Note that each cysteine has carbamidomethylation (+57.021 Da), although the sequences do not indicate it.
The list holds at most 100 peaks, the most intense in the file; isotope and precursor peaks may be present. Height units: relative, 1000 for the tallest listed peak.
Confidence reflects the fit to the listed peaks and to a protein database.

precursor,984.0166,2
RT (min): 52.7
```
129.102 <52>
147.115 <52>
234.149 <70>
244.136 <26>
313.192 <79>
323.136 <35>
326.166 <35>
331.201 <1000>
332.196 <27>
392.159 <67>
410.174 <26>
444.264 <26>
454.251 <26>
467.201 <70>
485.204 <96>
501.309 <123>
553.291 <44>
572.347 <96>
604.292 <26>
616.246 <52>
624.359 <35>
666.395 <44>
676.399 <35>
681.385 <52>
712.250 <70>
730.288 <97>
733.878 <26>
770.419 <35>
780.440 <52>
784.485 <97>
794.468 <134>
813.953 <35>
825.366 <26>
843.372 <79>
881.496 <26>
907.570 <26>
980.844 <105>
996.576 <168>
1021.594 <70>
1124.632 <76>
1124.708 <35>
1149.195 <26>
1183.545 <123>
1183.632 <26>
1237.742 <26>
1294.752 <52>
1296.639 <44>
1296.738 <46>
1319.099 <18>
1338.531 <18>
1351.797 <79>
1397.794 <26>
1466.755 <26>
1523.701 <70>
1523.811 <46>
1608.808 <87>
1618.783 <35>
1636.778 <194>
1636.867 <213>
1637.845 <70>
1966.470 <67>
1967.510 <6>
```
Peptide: [-17.0265]-QQTSGMGGIKPDLVAGIPSK (confident, 99%)
Modifications: cyclisation to pyroglutamate on the N-terminus
Elemental formula: C85H143N23O28S
Error: -0.4 ppm
Matched intensity: 63%
Bond coverage: 15 of 19
Observed mass: 1966.019 Da
Interpreted peaks: 147.115 -> y1; 234.149 -> y2; 331.201 -> y3; 501.309 -> y5; 572.347 -> y6; 784.485 -> y8; 996.576 -> y10; 1237.742 -> y12; 1294.752 -> y13; 1351.797 -> y14; 676.399 -> y14^2+; 770.419 -> y16^2+; 813.953 -> y17^2+; 485.204 -> b5; 616.246 -> b6; 730.288 -> b8; 843.372 -> b9; 1183.545 -> b12; 1296.639 -> b13; 1466.755 -> b15; 733.878 -> b15^2+; 1636.867 -> b17; 129.102 -> y1-H2O; 313.192 -> y3-H2O; 881.496 -> y9-H2O; 323.136 -> b3-H2O; 410.174 -> b4-H2O; 467.201 -> b5-H2O; 825.366 -> b9-H2O

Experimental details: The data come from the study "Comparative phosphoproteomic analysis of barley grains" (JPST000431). Sample details: organism: Hordeum vulgare; material: seed embryo; extract: phosphopeptide enrichment (HAMMOC). The peptides result from digestion with trypsin. Mass spectrometer: TripleTOF 5600.